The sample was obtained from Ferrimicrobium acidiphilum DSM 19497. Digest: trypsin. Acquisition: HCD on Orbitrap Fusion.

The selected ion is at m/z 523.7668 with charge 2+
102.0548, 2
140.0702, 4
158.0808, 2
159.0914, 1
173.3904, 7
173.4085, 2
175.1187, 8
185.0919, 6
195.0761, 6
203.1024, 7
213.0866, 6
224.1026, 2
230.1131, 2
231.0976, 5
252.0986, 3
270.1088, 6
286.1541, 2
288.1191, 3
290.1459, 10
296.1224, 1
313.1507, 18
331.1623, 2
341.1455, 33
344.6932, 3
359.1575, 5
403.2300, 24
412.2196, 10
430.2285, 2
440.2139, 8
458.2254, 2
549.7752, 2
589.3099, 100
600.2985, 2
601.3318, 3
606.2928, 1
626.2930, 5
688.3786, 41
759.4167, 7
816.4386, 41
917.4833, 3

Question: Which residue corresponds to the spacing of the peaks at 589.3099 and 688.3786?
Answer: It works out to 99.0687, which fits valine (V) (residue mass 99.0684).

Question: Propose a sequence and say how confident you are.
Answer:
1) ETGAVWLDR - secure

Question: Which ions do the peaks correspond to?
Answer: 102.0548 = a1+, 159.0914 = immonium W, 175.1187 = y1+, 203.1024 = a2+, 213.0866 = b2-H2O+, 230.1131 = int. TGA, 231.0976 = b2+, 270.1088 = b3-H2O+, 286.1541 = y4-H2O++, 288.1191 = b3+, 290.1459 = y2+, 331.1623 = a4+, 341.1455 = b4-H2O+, 344.6932 = y5++, 359.1575 = b4+, 403.2300 = y3+, 430.2285 = a5+, 440.2139 = b5-H2O+, 458.2254 = b5+, 589.3099 = y4+, 626.2930 = b6-H2O+, 688.3786 = y5+, 759.4167 = y6+, 816.4386 = y7+, 917.4833 = y8+

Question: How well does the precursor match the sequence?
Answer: By calculation the m/z is 523.7669, which means an error of -0.2 ppm.